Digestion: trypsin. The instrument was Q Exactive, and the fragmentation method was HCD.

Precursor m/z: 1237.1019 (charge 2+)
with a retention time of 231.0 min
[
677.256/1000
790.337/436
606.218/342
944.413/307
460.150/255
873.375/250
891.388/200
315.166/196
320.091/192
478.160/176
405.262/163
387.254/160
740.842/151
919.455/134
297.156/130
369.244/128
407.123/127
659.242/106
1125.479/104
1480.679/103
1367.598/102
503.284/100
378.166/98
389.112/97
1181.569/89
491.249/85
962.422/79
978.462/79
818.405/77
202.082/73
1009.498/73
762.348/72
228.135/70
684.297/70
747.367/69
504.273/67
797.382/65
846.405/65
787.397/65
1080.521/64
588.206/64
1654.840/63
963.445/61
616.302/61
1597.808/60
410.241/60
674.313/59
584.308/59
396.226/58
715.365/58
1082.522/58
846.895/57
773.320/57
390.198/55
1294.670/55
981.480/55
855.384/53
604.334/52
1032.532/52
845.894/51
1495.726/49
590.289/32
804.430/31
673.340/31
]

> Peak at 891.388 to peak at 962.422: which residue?
The interval measures 71.034 and matches alanine (A), residue mass 71.037.

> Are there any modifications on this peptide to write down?
Yes. Mods: carbamidomethylation on the N-terminus and oxidation on M2.

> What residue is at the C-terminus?
G, that is, glycine.

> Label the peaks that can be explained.
NS internal = 202.082; IN internal = 228.135; INS-H2O internal = 297.156; INS internal = 315.166; b2+ = 320.091; DYV internal = 378.166; b3-H2O+ = 389.112; y4+ = 390.198; b3+ = 407.123; b4-H2O+ = 460.150; b4+ = 478.160; LDYV internal = 491.249; y5+ = 503.284; b5-H2O+ = 588.206; b5+ = 606.218; b6-H2O+ = 659.242; b6+ = 677.256; a7+ = 762.348; b7-NH3+ = 773.320; b7+ = 790.337; b8-H2O+ = 873.375; b8+ = 891.388; b9-H2O+ = 944.413; b9+ = 962.422; b10+ = 1125.479; b12+ = 1367.598; b13+ = 1480.679

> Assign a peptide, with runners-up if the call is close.
(+57.02)-DM(+15.99)SAQALTAYNQLLDYVINSLG (confidence 90%)